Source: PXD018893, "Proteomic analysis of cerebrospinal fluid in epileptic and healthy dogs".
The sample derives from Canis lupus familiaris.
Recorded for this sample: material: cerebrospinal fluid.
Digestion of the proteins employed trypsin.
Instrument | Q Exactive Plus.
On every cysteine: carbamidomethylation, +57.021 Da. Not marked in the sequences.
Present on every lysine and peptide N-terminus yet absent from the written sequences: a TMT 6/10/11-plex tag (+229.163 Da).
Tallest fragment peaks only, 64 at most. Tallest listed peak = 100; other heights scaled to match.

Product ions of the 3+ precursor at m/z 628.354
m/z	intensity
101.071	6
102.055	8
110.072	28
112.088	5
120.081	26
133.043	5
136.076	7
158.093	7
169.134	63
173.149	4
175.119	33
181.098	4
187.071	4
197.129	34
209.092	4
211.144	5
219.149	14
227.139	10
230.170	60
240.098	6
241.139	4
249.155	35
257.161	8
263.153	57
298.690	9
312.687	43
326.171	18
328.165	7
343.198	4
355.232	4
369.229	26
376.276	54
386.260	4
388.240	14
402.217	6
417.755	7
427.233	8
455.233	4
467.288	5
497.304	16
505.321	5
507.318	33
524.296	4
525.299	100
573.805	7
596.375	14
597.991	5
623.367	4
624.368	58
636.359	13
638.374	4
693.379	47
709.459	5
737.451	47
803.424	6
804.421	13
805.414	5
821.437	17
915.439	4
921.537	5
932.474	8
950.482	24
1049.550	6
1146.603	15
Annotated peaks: b3 at 525.299 | internal PV-28 at 169.134 | intact tag at 230.170 | b4 at 624.368 | b3(2+) at 263.153 | y1 at 376.276 | y4 at 693.379 | b5 at 737.451 | b4(2+) at 312.687 | internal PV at 197.129 | y2 at 507.318 | H immonium at 110.072 | b5(2+) at 369.229 | y6 at 950.482 | internal PVE at 326.171 | y5 at 821.437 | a3 at 497.304 | y8 at 1146.603 | a4 at 596.375 | b2 at 388.240 | y3 at 636.359 | E immonium at 102.055 | y6-18 at 932.474 | y8(2+) at 573.805 | b6(2+) at 417.755 | y7 at 1049.550 | Q immonium at 101.071 | y5-18(2+) at 402.217 | y5-18 at 803.424 | b7(2+) at 467.288 | a5 at 709.459 | internal LP at 211.144 | internal GE at 187.071
Putative peptide: GTHVLPVEQGEMK (99%)
Modified residues: only the fixed ones; Chemical formula: C77[13C]8H141N19[15N]2O24S; Calculated monoisotopic mass: 1882.0388 Da; Matched intensity: 77%; Bond coverage: 11 of 12; Measured neutral mass: 1882.040 Da